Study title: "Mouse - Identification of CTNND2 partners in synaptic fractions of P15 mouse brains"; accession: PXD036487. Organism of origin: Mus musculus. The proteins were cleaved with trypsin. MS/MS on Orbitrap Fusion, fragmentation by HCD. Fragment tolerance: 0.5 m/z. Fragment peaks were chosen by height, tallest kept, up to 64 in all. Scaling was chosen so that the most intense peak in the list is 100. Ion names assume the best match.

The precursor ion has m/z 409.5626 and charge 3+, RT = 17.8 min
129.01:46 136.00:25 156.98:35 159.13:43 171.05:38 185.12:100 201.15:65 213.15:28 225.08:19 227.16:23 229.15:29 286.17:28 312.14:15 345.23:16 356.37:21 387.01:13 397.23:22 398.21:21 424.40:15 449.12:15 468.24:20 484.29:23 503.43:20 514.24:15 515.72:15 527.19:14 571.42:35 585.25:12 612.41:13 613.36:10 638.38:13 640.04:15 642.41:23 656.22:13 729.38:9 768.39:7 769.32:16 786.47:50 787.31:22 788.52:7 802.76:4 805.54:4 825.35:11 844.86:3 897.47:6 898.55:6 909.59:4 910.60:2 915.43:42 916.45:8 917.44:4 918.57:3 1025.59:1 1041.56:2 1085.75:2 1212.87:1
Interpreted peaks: 185.12 -> a2, 786.47 -> y8, 129.01 -> y1-H2O, 915.43 -> y9, 571.42 -> y5, 286.17 -> y5²⁺, 213.15 -> b2, 642.41 -> y6, 484.29 -> y4, 397.23 -> y3, 787.31 -> y8 isotope, 356.37 -> y7-H2O²⁺, 312.14 -> b3, 656.22 -> b7, 638.38 -> b7-H2O, 585.25 -> b6, 729.38 -> y7, 916.45 -> y9 isotope, 768.39 -> y8-H2O, 897.47 -> y9-H2O
Match: LVVEGSASSHIK (near certain)
Modified residues: none; Formula: C53H91N15O18; Explained intensity: 49%; Bond coverage: 8 of 11; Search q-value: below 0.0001; Protein: Rapamycin-insensitive companion of mTOR (Rictor, Q6QI06); Species: Mus musculus; Observed mass: 1225.666 Da